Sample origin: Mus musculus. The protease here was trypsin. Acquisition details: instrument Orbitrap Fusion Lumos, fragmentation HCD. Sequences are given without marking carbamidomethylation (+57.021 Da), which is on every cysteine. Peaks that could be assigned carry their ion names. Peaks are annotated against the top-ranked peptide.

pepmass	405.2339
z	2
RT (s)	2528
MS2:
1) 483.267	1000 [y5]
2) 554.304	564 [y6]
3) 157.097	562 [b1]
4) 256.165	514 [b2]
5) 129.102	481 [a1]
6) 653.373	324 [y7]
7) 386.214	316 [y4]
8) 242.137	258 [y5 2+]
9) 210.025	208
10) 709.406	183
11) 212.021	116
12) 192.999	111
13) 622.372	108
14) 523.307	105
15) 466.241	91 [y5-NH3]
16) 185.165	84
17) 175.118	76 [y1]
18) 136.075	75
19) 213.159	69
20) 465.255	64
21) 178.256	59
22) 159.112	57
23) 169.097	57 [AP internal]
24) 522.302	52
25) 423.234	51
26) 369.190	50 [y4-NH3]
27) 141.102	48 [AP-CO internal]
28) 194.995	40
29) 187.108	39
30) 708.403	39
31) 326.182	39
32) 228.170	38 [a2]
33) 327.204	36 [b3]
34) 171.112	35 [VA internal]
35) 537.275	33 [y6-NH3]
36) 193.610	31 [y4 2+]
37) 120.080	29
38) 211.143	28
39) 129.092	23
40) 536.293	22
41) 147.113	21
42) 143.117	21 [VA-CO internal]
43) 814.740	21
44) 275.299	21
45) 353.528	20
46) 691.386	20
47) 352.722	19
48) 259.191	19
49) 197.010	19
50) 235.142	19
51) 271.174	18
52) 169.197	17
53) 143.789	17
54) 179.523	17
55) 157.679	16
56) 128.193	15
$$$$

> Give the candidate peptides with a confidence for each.
(+43.01)-IVAPPGGR (probable)

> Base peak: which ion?
The peak at m/z 483.267 is y5: the last 5 residues (PPGGR), charge 1+.

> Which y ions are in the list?
y1, y4, y5, y6 and y7.

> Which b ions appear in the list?
b1, b2 and b3.